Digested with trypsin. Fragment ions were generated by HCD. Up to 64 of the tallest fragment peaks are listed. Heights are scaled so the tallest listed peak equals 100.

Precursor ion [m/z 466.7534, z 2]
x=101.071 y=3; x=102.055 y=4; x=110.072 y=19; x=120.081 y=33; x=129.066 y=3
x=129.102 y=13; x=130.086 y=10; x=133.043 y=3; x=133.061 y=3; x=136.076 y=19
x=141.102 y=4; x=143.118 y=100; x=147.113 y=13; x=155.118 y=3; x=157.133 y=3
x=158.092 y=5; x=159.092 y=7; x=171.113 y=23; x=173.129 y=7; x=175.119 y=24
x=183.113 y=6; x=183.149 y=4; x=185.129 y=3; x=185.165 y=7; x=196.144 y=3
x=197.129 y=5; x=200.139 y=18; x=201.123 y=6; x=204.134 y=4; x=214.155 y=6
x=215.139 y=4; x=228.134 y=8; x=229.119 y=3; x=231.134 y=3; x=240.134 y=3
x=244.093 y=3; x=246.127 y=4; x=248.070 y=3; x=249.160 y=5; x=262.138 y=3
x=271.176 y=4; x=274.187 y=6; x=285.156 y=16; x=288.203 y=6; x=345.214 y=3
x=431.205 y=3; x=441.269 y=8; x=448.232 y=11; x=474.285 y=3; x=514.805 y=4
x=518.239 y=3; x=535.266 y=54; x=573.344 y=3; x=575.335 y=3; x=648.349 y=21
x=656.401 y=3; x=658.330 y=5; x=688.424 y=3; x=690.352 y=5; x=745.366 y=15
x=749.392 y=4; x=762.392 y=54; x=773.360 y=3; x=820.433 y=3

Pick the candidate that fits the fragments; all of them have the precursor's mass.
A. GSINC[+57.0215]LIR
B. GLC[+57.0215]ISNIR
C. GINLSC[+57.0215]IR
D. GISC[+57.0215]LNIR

C.

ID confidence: confident, 99%
Peak annotations: C(cam) immonium = 133.043; a2 = 143.118; y1-NH3 = 158.092; b2 = 171.113; int. LS-CO = 173.129; y1 = 175.119; int. LS-H2O = 183.113; int. IN-CO = 200.139; int. LS = 201.123; int. IN = 228.134; int. SC[+57.0215] = 248.070; y2-NH3 = 271.176; b3 = 285.156; y2 = 288.203; y3-NH3 = 431.205; y3 = 448.232; y4-NH3 = 518.239; y4 = 535.266; y5 = 648.349; y6-NH3 = 745.366; y6 = 762.392